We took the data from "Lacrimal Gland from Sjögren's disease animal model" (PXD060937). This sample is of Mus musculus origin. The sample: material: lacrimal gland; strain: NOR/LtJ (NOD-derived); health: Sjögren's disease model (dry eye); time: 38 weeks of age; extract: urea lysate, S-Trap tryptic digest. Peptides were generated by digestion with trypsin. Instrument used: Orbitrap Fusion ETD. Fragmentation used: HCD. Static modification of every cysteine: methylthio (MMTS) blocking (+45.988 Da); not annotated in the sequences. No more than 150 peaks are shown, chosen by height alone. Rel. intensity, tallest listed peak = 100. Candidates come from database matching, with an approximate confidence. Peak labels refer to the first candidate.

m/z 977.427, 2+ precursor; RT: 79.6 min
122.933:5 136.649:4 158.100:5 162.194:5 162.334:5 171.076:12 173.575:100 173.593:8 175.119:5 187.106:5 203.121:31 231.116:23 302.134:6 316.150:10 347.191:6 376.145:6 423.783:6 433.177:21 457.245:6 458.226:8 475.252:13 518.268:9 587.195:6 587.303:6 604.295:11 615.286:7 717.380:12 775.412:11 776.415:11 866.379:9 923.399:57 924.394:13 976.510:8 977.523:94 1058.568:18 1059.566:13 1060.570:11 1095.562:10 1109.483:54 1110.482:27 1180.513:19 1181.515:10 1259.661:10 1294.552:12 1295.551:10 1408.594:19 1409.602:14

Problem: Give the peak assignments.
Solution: 347.191 is y3 +AEK | 475.252 is y4 +Q | 604.295 is y5 +E | 717.380 is y6 +L | 866.379 is y7 +C | 923.399 is y8 +G | 1109.483 is y9 +W | 1180.513 is y10 +A | 1294.552 is y11 +N | 1408.594 is y12 +N | 231.116 is b2 +MV | 433.177 is b4 +SD | 457.245 is y4-H2O | 458.226 is y4-NH3 | 203.121 is a2 | 187.106 is internal-VS | 302.134 is internal-VSD | 316.150 is internal-SDI | 924.394 is y8 M+1 | 1110.482 is y9 M+1 | 1181.515 is y10 M+1 | 1295.551 is y11 M+1 | 1409.602 is y12 M+1

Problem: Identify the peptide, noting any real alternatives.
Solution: MVSDINNAWGCLEQAEK, almost certain

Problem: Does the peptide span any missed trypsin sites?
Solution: Zero.

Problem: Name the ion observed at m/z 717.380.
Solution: The peak at m/z 717.380 comes from y6, that is, the last 6 residues (LEQAEK), charge 1+.